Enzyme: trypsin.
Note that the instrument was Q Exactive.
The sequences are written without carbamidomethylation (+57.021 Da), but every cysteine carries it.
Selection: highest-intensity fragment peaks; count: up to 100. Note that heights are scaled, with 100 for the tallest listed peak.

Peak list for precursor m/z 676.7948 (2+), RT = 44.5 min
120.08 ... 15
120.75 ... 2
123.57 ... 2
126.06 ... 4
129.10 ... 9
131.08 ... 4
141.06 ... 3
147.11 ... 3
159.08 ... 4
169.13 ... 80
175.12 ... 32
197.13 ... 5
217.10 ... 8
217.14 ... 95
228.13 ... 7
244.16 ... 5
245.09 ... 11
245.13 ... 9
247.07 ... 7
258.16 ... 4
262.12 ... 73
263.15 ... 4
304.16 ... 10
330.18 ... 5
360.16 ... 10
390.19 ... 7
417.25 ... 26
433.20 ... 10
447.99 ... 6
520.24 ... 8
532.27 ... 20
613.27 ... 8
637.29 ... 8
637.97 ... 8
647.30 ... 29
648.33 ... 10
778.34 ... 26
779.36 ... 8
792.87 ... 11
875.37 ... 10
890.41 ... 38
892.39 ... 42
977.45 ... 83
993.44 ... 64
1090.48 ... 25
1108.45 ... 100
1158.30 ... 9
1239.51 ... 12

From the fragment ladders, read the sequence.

The precursor at m/z 676.7948, charge 2+, has a neutral mass of 1351.575 Da.

The y ions, taken from the C-terminus, build up from water plus a proton (19.018):
y1 175.12: +156.10 = R
y2 304.16: +129.04 = E
y3 417.25: +113.09 = L/I
y4 532.27: +115.02 = D
y5 647.30: +115.03 = D
y6 778.34: +131.04 = M
y7 892.39: +114.05 = N
y8 993.44: +101.05 = T
y9 1108.45: +115.01 = D
y10 1239.51: +131.06 = M
Final y -> MH+: 113.07 = L/I

The b series is read from the N-terminus and starts from a proton (1.007):
b2 245.13: +244.12 = a gap, perhaps F + P, or L/I + M
b3 360.16: +115.03 = D

The matching peptide is IMDTNMDDIER; 1351.575 Da is its calculated mass. These steps cannot tell L from I.

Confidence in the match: high, 99%
Fragment annotation:
175.12: y1
304.16: y2
417.25: y3
532.27: y4
647.30: y5
778.34: y6
892.39: y7
993.44: y8
1108.45: y9
1239.51: y10
245.13: b2
360.16: b3
875.37: y7-NH3
217.14: a2
247.07: internal MD